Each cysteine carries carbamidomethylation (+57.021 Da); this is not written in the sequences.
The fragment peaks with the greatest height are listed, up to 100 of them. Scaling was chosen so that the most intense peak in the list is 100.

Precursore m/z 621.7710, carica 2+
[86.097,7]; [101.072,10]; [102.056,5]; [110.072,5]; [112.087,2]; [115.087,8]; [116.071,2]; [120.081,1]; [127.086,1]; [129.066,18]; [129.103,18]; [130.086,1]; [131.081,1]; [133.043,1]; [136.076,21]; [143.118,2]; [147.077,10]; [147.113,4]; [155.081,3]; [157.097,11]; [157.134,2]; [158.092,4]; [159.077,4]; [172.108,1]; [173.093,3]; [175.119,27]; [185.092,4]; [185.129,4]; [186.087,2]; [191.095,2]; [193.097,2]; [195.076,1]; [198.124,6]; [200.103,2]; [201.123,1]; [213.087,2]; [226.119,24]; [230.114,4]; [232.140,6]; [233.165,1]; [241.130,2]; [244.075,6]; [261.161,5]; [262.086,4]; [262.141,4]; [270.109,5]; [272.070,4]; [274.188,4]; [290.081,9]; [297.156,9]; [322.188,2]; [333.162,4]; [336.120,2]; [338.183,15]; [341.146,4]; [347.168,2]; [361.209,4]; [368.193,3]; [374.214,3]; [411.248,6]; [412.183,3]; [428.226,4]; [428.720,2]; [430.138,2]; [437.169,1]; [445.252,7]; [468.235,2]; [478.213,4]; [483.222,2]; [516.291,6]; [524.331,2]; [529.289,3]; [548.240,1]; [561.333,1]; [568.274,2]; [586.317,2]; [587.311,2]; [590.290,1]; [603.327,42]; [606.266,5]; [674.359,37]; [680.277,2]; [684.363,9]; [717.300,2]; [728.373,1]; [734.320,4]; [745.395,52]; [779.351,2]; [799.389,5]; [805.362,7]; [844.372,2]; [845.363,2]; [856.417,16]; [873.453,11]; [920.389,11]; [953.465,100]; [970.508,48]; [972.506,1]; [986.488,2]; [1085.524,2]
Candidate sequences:
1. ECPGDCIHVR (confidence 99%)
Modified residues: only the fixed ones; Chemical formula: C49H79N17O17S2; Monoisotopic mass: 1241.5281 Da; Precursor mass error: -0.5 ppm; Bond coverage: 8 of 9; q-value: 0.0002; From protein: Ferredoxin (SRIMR7_33400, A0ABY3ZCB7)
Peaks accounted for: 86.097: imm(L/I), 102.056: a1, 110.072: imm(H), 112.087: imm(R-NH3), 133.043: imm(C(cam)), 158.092: y1-NH3, 175.119: y1, 262.086: a2, 270.109: internal-PGD, 272.070: b2-H2O, 274.188: y2, 290.081: b2, 411.248: y3, 430.138: internal-CPGD, 468.235: y8-H2O^2, 524.331: y4, 684.363: y5, 799.389: y6, 856.417: y7, 953.465: y8

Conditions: Sample origin: Streptomyces rimosus subsp. rimosus. Sample details: material: cells. The digest was prepared with trypsin. Recorded on Q Exactive HF. Where isotope peaks gave a fragment's charge, it was converted to its singly charged m/z.